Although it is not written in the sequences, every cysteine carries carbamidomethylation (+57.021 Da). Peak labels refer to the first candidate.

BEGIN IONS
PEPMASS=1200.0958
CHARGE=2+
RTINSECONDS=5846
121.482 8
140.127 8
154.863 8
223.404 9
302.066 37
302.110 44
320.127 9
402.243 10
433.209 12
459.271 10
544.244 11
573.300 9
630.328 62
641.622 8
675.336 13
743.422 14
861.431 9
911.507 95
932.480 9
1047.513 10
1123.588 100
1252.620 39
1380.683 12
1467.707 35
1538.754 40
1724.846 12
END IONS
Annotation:
ion	m/z
y4	402.243
y5	459.271
y6	573.300
y7	630.328
y8	743.422
y10	911.507
y12	1123.588
y13	1252.620
y14	1380.683
y15	1467.707
y16	1538.754
y18	1724.846
b4	433.209
b6	675.336
b8	861.431
b9	932.480
Possible peptides:
- LGFDLESVASQEPDPALGNGGLGR - firm, 99%
Modifications: none
Elemental formula: C103H163N29O37
Monoisotopic mass: 2398.1765 Da
Intensity explained: 76%
Bond coverage: 13 of 23
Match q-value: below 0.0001
Measured neutral mass: 2398.177 Da

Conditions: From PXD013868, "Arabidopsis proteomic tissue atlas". The sample was obtained from Arabidopsis thaliana. The digestion used trypsin. The peptide ions were fragmented by HCD; the mass spectrometer was Q Exactive HF.